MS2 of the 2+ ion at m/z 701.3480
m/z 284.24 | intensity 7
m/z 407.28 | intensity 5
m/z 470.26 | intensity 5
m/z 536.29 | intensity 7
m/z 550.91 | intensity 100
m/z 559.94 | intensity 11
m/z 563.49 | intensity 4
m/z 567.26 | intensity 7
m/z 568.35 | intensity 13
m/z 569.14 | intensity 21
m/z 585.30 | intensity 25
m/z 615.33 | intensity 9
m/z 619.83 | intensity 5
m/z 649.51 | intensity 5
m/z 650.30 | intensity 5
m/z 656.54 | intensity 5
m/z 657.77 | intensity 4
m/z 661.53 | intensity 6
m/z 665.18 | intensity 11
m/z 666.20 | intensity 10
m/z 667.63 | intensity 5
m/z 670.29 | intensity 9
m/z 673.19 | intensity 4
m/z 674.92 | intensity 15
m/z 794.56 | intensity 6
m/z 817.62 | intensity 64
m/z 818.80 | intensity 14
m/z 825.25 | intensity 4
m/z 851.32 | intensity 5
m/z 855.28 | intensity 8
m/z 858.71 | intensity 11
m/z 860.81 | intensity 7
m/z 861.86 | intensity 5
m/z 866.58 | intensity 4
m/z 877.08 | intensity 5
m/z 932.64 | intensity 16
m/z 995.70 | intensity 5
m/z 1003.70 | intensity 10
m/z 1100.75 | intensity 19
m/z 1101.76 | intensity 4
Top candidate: GDEPADPALEIFK [0.99]
PTMs: none; Calculated monoisotopic mass: 1400.6824 Da; Mass error: -0.7 ppm; Matched intensity: 67%; Bonds covered: 9 of 12; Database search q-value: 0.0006; Precursor neutral mass: 1400.681 Da; Residues whose order the peaks leave open: P7-A8, I11-K13
Ions assigned: {"y3": 407.28, "y4": 536.29, "y5": 649.51, "y7": 817.62, "y8": 932.64, "y9": 1003.70, "y10": 1100.75, "y10(2+)": 550.91, "y11(2+)": 615.33, "y12(2+)": 673.19, "b5": 470.26, "b6": 585.30, "b9": 866.58, "b10": 995.70, "b3-18": 284.24, "b6-18": 567.26, "b6-17": 568.35, "y7 13C": 818.80, "y10 13C": 1101.76}

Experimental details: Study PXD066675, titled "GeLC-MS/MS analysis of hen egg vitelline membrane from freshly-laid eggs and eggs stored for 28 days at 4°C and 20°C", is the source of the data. Sample from Gallus gallus. Recorded for this sample: strain: Lohmann Tradition laying hens; material: egg vitelline membrane; time: 28 days storage; treatment: storage at 4 °C. The peptides come from proteins digested with trypsin. Spectra from LTQ Orbitrap Velos. Fragment masses are of low resolution, good to about 0.5 m/z.